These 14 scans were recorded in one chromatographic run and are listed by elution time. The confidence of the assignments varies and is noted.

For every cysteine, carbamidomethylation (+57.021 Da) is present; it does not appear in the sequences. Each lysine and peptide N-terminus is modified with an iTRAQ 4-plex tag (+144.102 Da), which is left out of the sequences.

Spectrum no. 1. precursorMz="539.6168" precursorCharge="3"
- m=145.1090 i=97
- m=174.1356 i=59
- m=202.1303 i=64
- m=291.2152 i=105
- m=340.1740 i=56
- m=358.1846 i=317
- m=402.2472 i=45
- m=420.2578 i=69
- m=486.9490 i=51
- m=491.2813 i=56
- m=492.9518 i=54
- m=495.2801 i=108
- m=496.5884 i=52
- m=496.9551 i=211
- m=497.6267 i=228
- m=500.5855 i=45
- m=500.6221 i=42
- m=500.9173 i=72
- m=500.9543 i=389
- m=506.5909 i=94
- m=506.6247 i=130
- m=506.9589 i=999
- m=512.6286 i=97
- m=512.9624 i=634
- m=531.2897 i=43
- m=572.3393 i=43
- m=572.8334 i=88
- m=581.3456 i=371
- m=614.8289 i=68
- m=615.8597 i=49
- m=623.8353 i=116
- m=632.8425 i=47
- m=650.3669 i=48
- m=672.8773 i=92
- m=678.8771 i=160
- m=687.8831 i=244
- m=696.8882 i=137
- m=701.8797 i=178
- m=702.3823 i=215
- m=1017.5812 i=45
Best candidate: GSS(ph)PSRKEEK, 0.95
Matched peaks:
mz,ion
145.1090,intact tag
174.1356,a1
202.1303,b1
291.2152,y1
358.1846,b3-98
402.2472,y2-18
420.2578,y2
506.9589,parent-98^3
531.2897,y3-18
572.3393,y7-18^2
572.8334,y7-17^2
581.3456,y7^2
614.8289,b9-98^2
615.8597,y8-98^2

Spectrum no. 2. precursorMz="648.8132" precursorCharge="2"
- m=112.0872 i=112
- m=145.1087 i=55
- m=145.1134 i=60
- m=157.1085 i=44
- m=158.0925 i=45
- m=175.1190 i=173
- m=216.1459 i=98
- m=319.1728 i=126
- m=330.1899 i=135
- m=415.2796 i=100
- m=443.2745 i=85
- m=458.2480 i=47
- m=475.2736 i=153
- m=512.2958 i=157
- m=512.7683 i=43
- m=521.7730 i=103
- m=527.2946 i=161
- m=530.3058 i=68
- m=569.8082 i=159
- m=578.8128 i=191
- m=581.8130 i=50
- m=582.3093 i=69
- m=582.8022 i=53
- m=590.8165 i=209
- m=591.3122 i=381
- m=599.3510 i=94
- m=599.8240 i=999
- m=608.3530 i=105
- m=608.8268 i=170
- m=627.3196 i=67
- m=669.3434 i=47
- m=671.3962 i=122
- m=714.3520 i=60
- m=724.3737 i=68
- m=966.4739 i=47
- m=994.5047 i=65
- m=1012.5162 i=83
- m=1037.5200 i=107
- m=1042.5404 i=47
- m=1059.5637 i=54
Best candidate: ANLS(ph)PDRGSR, 0.99
Matched peaks:
mz,ion
112.0872,imm. R-17
145.1087,intact tag
157.1085,y1-18
158.0925,y1-17
175.1190,y1
216.1459,b1
319.1728,y3
330.1899,b2
415.2796,a3
443.2745,b3
458.2480,y4-17
475.2736,y4
512.2958,b4-98
512.7683,b9-98^2
599.8240,parent-98^2
669.3434,y6-18
724.3737,b6-98

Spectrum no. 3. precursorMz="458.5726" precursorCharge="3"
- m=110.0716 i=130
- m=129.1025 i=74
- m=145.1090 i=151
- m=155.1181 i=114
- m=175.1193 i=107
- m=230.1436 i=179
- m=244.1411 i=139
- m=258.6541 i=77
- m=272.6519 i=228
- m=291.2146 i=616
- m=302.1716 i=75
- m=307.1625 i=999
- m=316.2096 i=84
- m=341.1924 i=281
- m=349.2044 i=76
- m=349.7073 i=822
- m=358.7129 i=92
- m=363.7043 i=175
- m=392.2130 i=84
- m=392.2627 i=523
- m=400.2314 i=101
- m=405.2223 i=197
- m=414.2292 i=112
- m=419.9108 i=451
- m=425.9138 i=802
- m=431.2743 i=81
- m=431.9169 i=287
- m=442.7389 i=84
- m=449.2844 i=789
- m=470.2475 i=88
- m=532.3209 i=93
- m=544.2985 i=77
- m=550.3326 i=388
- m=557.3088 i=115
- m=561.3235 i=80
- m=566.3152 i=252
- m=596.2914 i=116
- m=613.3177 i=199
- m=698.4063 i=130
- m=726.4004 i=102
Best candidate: GREGS(ph)LTGTK, 0.99
Matched peaks:
mz,ion
145.1090,intact tag
244.1411,b3^2
272.6519,b4^2
291.2146,y1
307.1625,b5-98^2
363.7043,b6-98^2
392.2627,y2
414.2292,b7-98^2
425.9138,parent-98^3
431.2743,y3-18
442.7389,b8-98^2
449.2844,y3
470.2475,b3-17
532.3209,y4-18
544.2985,b4
550.3326,y4
613.3177,b5-98
726.4004,b6-98

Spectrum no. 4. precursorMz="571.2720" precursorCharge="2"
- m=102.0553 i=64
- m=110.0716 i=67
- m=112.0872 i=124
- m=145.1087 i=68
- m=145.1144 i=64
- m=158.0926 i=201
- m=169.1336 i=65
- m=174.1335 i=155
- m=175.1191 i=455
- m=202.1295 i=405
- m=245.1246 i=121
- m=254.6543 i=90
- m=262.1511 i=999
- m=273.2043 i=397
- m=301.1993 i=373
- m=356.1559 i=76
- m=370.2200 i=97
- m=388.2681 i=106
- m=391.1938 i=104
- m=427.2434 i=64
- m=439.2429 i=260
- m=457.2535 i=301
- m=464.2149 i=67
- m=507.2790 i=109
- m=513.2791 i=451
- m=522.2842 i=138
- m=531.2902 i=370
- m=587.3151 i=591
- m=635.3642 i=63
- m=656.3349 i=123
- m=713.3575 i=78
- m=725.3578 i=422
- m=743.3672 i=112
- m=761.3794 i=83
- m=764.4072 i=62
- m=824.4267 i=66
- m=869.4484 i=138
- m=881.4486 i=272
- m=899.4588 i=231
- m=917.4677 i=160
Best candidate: GVSS(ph)PVESR, 0.95; else GVS(ph)SPVESR, 0.05
These differ only in where the modification sits.
Matched peaks, assuming the first:
mz,ion
102.0553,imm. E
112.0872,imm. R-17
145.1087,intact tag
158.0926,y1-17
174.1335,a1
175.1191,y1
202.1295,b1
245.1246,y2-17
262.1511,y2
273.2043,a2
301.1993,b2
370.2200,b3-18
391.1938,y3
457.2535,b4-98
522.2842,parent-98^2
587.3151,y5
656.3349,y6-98
743.3672,y7-98
869.4484,b8-98

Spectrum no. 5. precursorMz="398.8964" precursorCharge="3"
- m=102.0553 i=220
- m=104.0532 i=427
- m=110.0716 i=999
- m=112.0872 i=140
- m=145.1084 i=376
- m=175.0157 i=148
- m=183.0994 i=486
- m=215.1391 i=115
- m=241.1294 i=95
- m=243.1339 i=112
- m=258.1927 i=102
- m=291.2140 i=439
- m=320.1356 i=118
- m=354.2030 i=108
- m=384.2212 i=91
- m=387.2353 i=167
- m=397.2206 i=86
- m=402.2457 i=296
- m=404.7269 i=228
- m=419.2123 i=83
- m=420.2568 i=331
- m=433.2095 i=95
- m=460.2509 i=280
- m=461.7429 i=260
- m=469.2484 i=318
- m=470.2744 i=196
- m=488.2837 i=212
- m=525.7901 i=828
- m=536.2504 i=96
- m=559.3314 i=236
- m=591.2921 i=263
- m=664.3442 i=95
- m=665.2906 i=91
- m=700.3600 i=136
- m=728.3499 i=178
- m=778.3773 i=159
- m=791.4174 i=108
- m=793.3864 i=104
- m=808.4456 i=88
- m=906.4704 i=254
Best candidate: IETMREK, 0.99
Matched peaks:
mz,ion
102.0553,imm. E
104.0532,imm. M
112.0872,imm. R-17
145.1084,intact tag
258.1927,b1
291.2140,y1
354.2030,y4^2
387.2353,b2
402.2457,y2-18
404.7269,y5^2
420.2568,y2
469.2484,y6^2
470.2744,b3-18
488.2837,b3
559.3314,y3-17
791.4174,y5-17
808.4456,y5

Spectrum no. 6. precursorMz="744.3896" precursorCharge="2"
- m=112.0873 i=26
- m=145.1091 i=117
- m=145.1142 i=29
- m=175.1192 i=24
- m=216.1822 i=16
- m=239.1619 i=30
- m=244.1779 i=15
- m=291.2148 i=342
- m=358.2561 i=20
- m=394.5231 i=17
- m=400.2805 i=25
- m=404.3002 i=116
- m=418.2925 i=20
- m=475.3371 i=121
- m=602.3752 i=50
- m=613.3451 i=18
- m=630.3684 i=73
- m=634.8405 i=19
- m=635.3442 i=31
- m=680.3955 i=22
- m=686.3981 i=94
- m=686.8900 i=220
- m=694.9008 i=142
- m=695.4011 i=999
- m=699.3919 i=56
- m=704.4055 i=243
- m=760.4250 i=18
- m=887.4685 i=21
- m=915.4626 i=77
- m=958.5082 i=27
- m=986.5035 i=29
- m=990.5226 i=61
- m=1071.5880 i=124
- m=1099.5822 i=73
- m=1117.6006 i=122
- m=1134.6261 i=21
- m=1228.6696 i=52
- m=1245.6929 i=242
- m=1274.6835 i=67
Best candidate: VRTES(ph)SEALK, 0.70; else VRTESS(ph)EALK, 0.25
These differ only in where the modification sits.
Matched peaks, assuming the first:
mz,ion
112.0873,imm. R-17
145.1091,intact tag
216.1822,a1
244.1779,b1
291.2148,y1
400.2805,b2
404.3002,y2
475.3371,y3
602.3752,a4
613.3451,b4-17
630.3684,b4
695.4011,parent-98^2
699.3919,b5-98
760.4250,y6-98
915.4626,b7-98
986.5035,b8-98
990.5226,y8-98
1099.5822,b9-98

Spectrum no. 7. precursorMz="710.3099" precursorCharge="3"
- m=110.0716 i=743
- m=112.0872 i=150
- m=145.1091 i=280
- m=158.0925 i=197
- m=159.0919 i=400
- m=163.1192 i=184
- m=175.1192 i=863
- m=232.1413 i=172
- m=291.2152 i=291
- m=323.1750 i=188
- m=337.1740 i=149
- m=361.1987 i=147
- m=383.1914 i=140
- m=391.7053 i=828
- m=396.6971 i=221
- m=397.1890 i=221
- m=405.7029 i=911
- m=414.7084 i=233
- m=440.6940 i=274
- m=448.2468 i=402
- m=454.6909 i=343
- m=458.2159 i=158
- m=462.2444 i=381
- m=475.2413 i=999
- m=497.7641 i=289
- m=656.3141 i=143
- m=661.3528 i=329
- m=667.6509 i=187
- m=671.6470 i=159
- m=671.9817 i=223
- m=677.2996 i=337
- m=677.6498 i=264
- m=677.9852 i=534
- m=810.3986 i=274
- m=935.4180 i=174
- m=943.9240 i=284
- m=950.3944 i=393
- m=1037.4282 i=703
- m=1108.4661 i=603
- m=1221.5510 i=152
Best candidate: SS(ph)SREHLASGSESDNWR, 0.50; else SSS(ph)REHLASGSESDNWR, 0.40; else S(ph)SSREHLASGSESDNWR, 0.10
These differ only in where the modification sits.
Matched peaks, assuming the first:
mz,ion
110.0716,imm. H
112.0872,imm. R-17
145.1091,intact tag
158.0925,y1-17
159.0919,imm. W
175.1192,y1
232.1413,b1
337.1740,b5-98^2
361.1987,y2
405.7029,b6-98^2
454.6909,b6^2
458.2159,y3-17
462.2444,b7-98^2
475.2413,y3
497.7641,b8-98^2
677.2996,y5
677.6498,parent-98^3
677.9852,parent-98^3 13C
810.3986,b6-98
950.3944,y8
1037.4282,y9
1108.4661,y10
1221.5510,y11

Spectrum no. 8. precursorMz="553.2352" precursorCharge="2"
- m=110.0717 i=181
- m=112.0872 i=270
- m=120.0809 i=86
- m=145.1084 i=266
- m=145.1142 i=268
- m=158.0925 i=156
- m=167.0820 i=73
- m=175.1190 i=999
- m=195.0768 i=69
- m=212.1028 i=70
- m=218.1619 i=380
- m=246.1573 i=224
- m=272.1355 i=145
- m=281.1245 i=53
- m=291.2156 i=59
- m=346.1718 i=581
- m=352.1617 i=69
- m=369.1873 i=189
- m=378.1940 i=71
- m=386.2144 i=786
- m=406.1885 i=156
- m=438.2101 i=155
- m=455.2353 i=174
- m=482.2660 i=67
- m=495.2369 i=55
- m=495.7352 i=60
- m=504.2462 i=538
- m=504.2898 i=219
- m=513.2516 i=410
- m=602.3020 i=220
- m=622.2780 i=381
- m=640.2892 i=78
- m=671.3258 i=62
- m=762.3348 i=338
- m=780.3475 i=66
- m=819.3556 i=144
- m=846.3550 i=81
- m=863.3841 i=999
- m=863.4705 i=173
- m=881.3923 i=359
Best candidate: TCFS(ph)PNR, 0.99
Matched peaks:
mz,ion
112.0872,imm. R-17
120.0809,imm. F
145.1084,intact tag
158.0925,y1-17
175.1190,y1
212.1028,int(PN)
218.1619,a1
246.1573,b1
272.1355,y2-17
369.1873,y3-17
378.1940,a2
386.2144,y3
406.1885,b2
455.2353,y4-98
504.2462,parent-98^2
602.3020,y5-98
622.2780,b4-98
762.3348,y6-98

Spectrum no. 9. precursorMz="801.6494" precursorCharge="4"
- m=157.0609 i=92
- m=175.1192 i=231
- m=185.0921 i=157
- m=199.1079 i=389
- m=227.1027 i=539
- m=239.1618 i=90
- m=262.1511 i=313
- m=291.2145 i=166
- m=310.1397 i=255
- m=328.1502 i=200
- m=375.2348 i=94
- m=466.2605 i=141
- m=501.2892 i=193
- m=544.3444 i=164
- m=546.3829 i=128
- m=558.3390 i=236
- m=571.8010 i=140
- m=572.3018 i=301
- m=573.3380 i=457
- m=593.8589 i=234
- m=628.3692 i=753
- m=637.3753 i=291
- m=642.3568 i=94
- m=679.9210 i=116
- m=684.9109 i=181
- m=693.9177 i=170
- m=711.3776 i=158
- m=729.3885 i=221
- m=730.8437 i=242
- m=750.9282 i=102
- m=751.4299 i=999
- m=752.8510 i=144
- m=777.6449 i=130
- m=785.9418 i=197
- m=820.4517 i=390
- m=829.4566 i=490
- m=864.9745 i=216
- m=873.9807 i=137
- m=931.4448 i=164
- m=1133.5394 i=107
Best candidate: KKHTGMASIDSSAPETTSDSS(ph)PTLSR, 0.95
Matched peaks:
mz,ion
175.1192,y1
199.1079,int(PT)
227.1027,int(PE)
262.1511,y2
310.1397,int(PET-18)
328.1502,int(PET)
375.2348,y3
501.2892,b10^3
558.3390,b6^2
573.3380,y5
593.8589,b7^2
628.3692,b8-18^2
637.3753,b8^2
642.3568,y6-98
684.9109,b9-18^2
693.9177,b9^2
729.3885,y7-98
751.4299,b10^2
785.9418,b11-18^2
829.4566,b12-18^2
864.9745,b13-18^2
873.9807,b13^2
931.4448,y9-98
1133.5394,y11-98

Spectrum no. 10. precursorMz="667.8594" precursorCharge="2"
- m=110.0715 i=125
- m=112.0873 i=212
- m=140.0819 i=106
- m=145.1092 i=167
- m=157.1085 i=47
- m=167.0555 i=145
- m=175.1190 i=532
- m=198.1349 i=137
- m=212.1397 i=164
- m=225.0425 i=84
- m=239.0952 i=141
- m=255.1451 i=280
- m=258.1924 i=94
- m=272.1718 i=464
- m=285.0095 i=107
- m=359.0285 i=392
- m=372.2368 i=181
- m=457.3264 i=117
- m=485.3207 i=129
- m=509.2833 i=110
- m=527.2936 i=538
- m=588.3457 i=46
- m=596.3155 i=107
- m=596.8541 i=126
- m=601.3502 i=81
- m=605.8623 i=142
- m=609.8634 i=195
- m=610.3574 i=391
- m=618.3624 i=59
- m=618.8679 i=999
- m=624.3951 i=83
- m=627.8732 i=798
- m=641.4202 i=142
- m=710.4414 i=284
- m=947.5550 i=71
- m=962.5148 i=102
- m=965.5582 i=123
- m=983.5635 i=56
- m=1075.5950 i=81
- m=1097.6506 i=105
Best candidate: LNLRS(ph)PGTPR, 0.99
Matched peaks:
mz,ion
112.0873,imm. R-17
145.1092,intact tag
157.1085,y1-18
175.1190,y1
255.1451,y2-17
258.1924,b1
272.1718,y2
372.2368,b2
457.3264,a3
485.3207,b3
509.2833,y5-18
527.2936,y5
596.3155,y6-98
618.8679,parent-98^2
624.3951,b4-17
641.4202,b4
710.4414,b5-98
965.5582,b8-98

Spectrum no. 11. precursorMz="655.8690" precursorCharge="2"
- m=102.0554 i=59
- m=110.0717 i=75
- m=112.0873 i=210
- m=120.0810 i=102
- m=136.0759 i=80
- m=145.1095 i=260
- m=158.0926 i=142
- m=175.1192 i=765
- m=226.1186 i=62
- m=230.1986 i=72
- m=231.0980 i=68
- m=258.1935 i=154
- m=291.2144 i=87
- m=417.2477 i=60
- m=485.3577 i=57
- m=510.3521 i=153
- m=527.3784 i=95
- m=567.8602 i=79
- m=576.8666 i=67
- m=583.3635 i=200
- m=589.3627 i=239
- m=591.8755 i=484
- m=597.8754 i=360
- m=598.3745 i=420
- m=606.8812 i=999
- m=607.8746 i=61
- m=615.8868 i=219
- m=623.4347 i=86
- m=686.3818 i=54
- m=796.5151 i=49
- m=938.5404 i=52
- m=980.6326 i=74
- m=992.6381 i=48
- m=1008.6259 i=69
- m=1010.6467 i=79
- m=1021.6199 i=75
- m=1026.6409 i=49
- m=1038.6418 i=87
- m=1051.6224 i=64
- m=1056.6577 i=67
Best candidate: LIRLSS(ph)LER, 0.80; else LIRLS(ph)SLER, 0.20
These differ only in where the modification sits.
Matched peaks, assuming the first:
mz,ion
102.0554,imm. E
112.0873,imm. R-17
145.1095,intact tag
158.0926,y1-17
175.1192,y1
230.1986,a1
258.1935,b1
417.2477,y3
510.3521,b3-17
527.3784,b3
606.8812,parent-98^2
623.4347,b4-17
686.3818,y6-98
796.5151,b6-98
1038.6418,b8-98

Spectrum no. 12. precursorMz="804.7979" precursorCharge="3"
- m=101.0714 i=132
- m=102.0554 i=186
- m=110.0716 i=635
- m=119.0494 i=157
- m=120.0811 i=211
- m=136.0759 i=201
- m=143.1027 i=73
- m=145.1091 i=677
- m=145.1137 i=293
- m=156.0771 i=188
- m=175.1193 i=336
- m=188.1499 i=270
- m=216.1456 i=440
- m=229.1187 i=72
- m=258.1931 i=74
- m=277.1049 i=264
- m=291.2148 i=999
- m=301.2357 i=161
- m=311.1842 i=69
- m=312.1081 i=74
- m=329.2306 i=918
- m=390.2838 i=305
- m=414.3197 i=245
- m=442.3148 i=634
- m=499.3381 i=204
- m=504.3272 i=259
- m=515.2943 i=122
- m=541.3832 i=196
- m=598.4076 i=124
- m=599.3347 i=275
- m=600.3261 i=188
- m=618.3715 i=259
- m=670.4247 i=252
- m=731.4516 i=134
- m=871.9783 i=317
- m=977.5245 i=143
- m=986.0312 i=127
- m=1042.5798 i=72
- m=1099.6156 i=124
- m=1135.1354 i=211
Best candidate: ALIVEPSRELAEQTLNNVK, 0.99
Matched peaks:
mz,ion
101.0714,imm. Q
102.0554,imm. E
145.1091,intact tag
188.1499,a1
216.1456,b1
229.1187,int(VE)
291.2148,y1
301.2357,a2
329.2306,b2
390.2838,y2
414.3197,a3
442.3148,b3
504.3272,y3
541.3832,b4
618.3715,y4
670.4247,b5
731.4516,y5
871.9783,y14^2
977.5245,y16-17^2
986.0312,y16^2
1042.5798,y17^2

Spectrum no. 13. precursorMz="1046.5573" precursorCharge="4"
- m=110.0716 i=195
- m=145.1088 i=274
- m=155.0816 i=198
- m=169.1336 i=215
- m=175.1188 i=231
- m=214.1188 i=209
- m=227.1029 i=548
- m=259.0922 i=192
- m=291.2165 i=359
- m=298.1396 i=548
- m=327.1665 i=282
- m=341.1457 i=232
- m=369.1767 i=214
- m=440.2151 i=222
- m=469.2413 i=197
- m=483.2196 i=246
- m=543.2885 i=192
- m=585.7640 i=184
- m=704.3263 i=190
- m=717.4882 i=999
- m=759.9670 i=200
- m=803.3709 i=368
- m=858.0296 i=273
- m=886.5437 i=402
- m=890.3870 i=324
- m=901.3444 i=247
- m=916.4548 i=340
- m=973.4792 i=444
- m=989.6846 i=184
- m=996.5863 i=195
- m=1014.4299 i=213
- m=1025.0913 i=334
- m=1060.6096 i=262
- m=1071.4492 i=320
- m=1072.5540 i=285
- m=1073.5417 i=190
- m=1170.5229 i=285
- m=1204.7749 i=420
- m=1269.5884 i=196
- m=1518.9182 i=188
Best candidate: SLS(ph)EMELGVVVGGPEAAAAAAGGYGPVSGAVSGAKPGKK, 0.80; else S(ph)LSEMELGVVVGGPEAAAAAAGGYGPVSGAVSGAKPGKK, 0.10
These differ only in where the modification sits.
Matched peaks, assuming the first:
mz,ion
145.1088,intact tag
155.0816,int(GP)
214.1188,int(VGG)
227.1029,int(PE)
291.2165,y1
298.1396,int(PEA)
341.1457,int(GGPE)
369.1767,int(PEAA)
440.2151,int(PEAAA)
543.2885,b4-98
717.4882,y4
759.9670,y12^2
803.3709,b6-98
858.0296,y14^2
886.5437,y15^2
901.3444,b6
916.4548,b7-98
973.4792,b8-98
989.6846,y5
996.5863,y17^2
1014.4299,b7
1025.0913,y18^2
1060.6096,y19^2
1071.4492,b8
1072.5540,b9-98
1170.5229,b9
1204.7749,y8
1269.5884,b10
1518.9182,y12

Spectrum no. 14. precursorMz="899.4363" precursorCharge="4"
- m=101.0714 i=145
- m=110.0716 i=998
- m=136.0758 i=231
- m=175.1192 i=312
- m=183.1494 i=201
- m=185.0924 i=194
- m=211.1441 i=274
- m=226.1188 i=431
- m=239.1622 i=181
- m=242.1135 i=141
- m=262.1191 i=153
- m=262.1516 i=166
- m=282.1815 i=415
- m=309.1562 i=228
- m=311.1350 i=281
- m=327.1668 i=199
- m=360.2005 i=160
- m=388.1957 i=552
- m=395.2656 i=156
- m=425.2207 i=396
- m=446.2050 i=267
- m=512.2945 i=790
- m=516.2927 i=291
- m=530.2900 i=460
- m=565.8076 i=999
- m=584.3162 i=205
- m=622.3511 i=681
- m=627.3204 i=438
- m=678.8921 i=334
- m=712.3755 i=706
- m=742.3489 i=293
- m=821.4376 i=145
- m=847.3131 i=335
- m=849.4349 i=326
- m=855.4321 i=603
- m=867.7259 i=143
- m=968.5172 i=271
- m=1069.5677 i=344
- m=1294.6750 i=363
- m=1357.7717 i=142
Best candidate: DGAPVQHPLALLPSGSY(ph)EEDPQTILDDHLSR, 0.85; else DGAPVQHPLALLPS(ph)GSYEEDPQTILDDHLSR, 0.05; else DGAPVQHPLALLPSGS(ph)YEEDPQTILDDHLSR, 0.05
These differ only in where the modification sits.
Matched peaks, assuming the first:
mz,ion
101.0714,imm. Q
110.0716,imm. H
136.0758,imm. Y
175.1192,y1
183.1494,int(PL-28)
185.0924,int(PS)
211.1441,int(PL)
226.1188,int(PQ)
242.1135,int(PSG)
262.1516,y2
282.1815,int(PLA)
309.1562,int(PQT-18)
327.1668,int(PQT)
360.2005,a3
388.1957,b3
395.2656,int(PLAL)
425.2207,b7^2
512.2945,y4
530.2900,b9^2
565.8076,b10^2
584.3162,b5
622.3511,b11^2
627.3204,y5
678.8921,b12^2
712.3755,b6
742.3489,y6
821.4376,a7
849.4349,b7
855.4321,y7
968.5172,y8
1069.5677,y9
1294.6750,y11

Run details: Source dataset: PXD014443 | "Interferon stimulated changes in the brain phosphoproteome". Organism(s): Mus musculus. Experimental condition: material: primary astrocytes; extract: singly phosphorylated peptides; fraction: 2. The proteins were cleaved with trypsin. Spectra were acquired on Q Exactive.